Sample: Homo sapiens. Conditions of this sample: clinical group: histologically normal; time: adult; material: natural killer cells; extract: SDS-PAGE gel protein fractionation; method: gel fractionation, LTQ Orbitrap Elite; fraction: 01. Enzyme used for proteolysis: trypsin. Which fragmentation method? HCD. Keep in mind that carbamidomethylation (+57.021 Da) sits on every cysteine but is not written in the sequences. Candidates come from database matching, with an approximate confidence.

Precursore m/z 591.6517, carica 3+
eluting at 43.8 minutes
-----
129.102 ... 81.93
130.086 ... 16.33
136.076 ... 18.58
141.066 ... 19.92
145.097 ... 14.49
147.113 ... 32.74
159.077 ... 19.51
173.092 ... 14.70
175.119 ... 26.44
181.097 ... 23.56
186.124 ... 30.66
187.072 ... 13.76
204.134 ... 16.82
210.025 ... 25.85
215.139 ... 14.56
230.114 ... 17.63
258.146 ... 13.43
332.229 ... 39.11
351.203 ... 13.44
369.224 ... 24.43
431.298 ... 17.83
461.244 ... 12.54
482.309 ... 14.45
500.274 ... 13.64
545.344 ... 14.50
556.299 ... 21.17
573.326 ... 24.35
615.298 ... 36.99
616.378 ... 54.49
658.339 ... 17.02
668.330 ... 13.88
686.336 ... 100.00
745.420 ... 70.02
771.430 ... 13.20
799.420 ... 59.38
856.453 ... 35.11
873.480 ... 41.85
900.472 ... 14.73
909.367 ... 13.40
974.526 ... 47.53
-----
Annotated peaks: 147.113 = y1 +K, 332.229 = y3 +GK, 431.298 = y4 +V, 545.344 = y5 +N, 616.378 = y6 +A, 745.420 = y7 +E, 873.480 = y8 +Q, 974.526 = y9 +T, 258.146 = b2 +KE, 500.274 = b4 +LE, 615.298 = b5 +D, 686.336 = b6 +A, 799.420 = b7 +L, 900.472 = b8 +T, 129.102 = y1-H2O, 130.086 = y1-NH3, 856.453 = y8-NH3, 668.330 = b6-H2O, 658.339 = a6, 771.430 = a7, 159.077 = internal DA-CO, 186.124 = internal GK, 187.072 = internal DA, 215.139 = internal LT, 230.114 = internal TQ
Proposed sequence: KELEDALTQEANVGKK
Probability: 0.99
Competing matches: nothing close
Modified residues: none
Precursor error: +0.9 ppm
Cleavages seen: 12 of 15
From protein: E3 ubiquitin-protein ligase TRIM58 (TRIM58, Q8NG06)
Protein positions: 152-167
Organism: Homo sapiens
Precursor neutral mass: 1771.933 Da